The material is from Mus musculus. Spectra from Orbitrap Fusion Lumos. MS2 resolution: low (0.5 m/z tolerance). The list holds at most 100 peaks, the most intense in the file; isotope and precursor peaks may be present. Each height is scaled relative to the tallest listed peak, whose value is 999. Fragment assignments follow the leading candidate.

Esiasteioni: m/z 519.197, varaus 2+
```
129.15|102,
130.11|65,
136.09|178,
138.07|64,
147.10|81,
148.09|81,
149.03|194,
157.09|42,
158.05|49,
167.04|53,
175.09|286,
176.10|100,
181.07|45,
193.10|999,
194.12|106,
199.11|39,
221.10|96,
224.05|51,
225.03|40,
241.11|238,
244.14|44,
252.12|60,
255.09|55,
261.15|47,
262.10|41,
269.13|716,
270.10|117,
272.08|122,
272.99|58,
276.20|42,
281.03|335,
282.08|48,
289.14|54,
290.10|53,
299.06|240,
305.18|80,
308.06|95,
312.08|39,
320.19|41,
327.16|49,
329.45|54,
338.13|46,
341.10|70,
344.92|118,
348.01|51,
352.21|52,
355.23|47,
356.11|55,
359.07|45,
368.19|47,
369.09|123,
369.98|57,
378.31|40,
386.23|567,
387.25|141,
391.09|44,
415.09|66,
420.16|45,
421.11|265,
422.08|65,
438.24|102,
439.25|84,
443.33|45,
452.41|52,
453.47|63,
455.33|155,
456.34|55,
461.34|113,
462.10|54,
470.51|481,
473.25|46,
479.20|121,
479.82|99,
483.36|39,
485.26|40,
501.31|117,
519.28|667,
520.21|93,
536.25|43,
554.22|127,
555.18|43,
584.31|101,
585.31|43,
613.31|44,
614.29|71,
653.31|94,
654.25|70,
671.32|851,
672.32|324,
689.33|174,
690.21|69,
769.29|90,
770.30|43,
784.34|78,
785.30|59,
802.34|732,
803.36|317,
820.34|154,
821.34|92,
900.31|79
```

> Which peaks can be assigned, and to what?
- 175.09: y1+
- 289.14: y2+
- 386.23: y3+
- 769.29: y6+
- 900.31: y7+
- 269.13: b2+
- 356.11: b3+
- 485.26: b4+
- 157.09: y1-H2O+
- 272.08: y2-NH3+
- 368.19: y3-H2O+
- 455.33: y4-H3PO4+
- 536.25: y4-NH3+
- 584.31: y5-H3PO4+
- 671.32: y6-H3PO4+
- 802.34: y7-H3PO4+
- 338.13: b3-H2O+
- 554.22: b5-H3PO4+
- 241.11: a2+
- 470.51: prec-H3PO4++
- 387.25: y3+ iso1
- 456.34: y4-H3PO4+ iso1
- 555.18: b5-H3PO4+ iso1
- 585.31: y5-H3PO4+ iso1
- 672.32: y6-H3PO4+ iso1
- 770.30: y6+ iso1
- 803.36: y7-H3PO4+ iso1

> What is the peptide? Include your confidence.
HMSES[Phospho]PNR [95%]

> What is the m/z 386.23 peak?
The ion y3+ accounts for m/z 386.23: the last 3 residues (PNR), charge 1+.

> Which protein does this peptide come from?
Peptidyl-prolyl cis-trans isomerase G (Ppig, A2AR02), residues 409 to 416.

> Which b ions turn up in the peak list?
b2, b3 and b4.